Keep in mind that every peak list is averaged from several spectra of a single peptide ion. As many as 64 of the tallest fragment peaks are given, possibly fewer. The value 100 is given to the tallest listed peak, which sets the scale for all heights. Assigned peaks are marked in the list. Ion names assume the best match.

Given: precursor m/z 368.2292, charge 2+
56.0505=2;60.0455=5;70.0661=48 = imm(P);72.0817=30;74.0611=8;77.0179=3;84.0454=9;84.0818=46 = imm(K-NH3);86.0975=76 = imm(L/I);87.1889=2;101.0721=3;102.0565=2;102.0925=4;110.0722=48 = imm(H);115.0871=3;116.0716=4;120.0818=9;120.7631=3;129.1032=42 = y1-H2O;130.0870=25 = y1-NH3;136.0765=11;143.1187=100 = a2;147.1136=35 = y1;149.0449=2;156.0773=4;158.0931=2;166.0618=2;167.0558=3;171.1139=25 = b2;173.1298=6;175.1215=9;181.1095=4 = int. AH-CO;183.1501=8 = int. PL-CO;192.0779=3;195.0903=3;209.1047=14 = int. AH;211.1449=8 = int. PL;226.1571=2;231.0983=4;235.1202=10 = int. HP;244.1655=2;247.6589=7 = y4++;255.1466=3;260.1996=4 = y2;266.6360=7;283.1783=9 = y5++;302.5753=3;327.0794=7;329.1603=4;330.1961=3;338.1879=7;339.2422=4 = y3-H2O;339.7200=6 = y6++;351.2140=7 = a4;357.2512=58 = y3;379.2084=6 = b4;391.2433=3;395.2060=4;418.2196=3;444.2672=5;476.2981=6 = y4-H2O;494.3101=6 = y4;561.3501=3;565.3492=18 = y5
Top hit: GLAHPLK (confident, 99%)
Theoretical neutral mass: 734.4439 Da
Cleavages seen: 6 of 6
Protein: RNA-binding protein YhbY (yhbY, P0AGK4)
Protein positions: 13-19
Residues the ladder does not order: none

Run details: Sampled organism(s): Escherichia coli. The method of fragmentation was HCD.